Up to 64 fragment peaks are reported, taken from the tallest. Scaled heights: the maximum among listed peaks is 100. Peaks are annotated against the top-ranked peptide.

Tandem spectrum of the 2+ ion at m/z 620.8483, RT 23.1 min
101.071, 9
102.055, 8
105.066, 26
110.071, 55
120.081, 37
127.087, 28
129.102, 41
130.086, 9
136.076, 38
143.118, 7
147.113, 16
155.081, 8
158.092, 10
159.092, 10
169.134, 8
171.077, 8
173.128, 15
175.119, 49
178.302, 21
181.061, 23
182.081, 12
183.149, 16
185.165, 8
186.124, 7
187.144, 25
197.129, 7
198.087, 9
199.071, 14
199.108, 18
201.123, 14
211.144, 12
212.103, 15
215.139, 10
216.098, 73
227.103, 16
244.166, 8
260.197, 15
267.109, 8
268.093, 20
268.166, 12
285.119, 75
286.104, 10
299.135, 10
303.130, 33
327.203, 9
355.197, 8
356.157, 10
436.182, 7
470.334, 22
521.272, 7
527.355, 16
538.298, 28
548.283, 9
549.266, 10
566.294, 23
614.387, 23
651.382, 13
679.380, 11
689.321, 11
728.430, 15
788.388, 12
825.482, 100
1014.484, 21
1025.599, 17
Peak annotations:
| m/z | ion |
|---|---|
| 147.113 | y1 +K |
| 260.197 | y2 +I |
| 470.334 | y4 +PI |
| 527.355 | y5 +G |
| 614.387 | y6 +S |
| 728.430 | y7 +N |
| 825.482 | y8 +P |
| 1025.599 | y10 +SL |
| 216.098 | b2 +SQ |
| 303.130 | b3 +S |
| 129.102 | y1-H2O |
| 130.086 | y1-NH3 |
| 198.087 | b2-H2O |
| 199.071 | b2-NH3 |
| 285.119 | b3-H2O |
| 286.104 | b3-NH3 |
| 268.166 | internal GPI |
| 299.135 | internal PNS |
| 355.197 | internal SGPI |
| 356.157 | internal PNSG |
| 566.294 | internal PNSGPI |
| 101.071 | imm. Q |
Top candidate: SQSLPNSGPIIK
Posterior probability: 0.99
PTMs: none
Molecular formula: C54H93N15O18
Theoretical neutral mass: 1239.6823 Da
Error: -0.2 ppm
Explained intensity: 45%
Bond coverage: 9 of 11
Protein: Uncharacterized protein (O3P69_020071, A0AAW0TKJ7)
Location: 26-37
Taxon: Scylla paramamosain
Order taken from the database: S1-Q2, P9-I10

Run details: Species: Scylla paramamosain. The protease used was trypsin. Run on Orbitrap Fusion Lumos, fragmented with HCD.